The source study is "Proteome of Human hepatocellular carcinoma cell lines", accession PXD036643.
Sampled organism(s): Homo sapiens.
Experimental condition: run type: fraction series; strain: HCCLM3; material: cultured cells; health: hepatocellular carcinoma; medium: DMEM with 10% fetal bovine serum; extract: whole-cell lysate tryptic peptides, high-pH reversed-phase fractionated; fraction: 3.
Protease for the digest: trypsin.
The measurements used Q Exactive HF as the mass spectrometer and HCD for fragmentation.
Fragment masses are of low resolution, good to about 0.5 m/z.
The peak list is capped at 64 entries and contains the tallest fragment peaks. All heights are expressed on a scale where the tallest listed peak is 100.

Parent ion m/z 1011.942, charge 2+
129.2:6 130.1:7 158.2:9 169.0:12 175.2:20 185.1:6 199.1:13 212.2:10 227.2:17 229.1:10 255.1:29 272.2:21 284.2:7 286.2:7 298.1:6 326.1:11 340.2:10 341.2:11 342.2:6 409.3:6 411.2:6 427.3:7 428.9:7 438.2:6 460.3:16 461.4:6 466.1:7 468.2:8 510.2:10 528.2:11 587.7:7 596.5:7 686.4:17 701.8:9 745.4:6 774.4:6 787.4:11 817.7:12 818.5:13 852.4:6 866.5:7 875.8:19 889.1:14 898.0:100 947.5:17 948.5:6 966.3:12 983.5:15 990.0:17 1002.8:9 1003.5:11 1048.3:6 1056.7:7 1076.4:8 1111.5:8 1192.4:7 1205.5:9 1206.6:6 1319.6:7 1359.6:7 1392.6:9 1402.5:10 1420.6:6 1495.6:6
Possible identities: no peptide assigned
Observed mass: 2021.869 Da